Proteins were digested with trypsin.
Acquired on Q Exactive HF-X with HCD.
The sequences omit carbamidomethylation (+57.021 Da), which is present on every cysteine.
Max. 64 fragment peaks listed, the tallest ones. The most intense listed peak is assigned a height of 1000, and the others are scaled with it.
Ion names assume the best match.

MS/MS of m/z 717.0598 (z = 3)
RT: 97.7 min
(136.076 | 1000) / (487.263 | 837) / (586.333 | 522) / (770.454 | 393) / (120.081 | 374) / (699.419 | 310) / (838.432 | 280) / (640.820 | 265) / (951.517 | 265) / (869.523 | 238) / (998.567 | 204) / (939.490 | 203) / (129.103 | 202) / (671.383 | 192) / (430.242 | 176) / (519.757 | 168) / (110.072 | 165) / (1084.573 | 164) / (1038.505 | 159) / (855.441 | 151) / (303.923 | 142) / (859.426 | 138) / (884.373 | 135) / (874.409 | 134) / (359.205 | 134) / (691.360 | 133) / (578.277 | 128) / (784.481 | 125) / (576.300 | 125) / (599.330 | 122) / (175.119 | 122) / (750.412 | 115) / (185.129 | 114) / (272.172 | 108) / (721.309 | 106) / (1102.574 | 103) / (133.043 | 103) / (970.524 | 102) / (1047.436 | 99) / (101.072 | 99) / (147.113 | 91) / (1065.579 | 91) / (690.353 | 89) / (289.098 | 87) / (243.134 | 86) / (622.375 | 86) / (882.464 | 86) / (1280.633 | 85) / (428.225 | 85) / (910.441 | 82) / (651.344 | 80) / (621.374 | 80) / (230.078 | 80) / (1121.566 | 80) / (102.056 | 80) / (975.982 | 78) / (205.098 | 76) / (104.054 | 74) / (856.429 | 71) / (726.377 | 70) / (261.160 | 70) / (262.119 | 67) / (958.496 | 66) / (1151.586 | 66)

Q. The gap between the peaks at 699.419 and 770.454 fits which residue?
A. Delta = 71.035; match: alanine (A) (residue mass 71.037).

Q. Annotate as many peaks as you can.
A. 175.12 = y1 | 272.17 = y2 | 359.21 = y3 | 430.24 = y4 | 487.26 = y5 | 586.33 = y6 | 699.42 = y7 | 770.45 = y8 | 869.52 = y9 | 998.57 = y10 | 651.34 = b6 | 750.41 = b7 | 910.44 = b8 | 1038.51 = b9 | 519.76 = b9 2+ | 1151.59 = b10 | 576.30 = b10 2+ | 1280.63 = b11 | 640.82 = b11 2+ | 690.35 = b12 2+ | 939.49 = b18 2+ | 185.13 = int. AL | 243.13 = int. LE | 289.10 = int. CQ | 101.07 = imm(Q) | 102.06 = imm(E) | 110.07 = imm(H) | 133.04 = imm(C(cam))

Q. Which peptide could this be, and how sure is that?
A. {"LLHTADVCQLEVALVGASPR": "90%"}

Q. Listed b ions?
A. b6, b7, b8, b9, b10, b11, b12 and b18.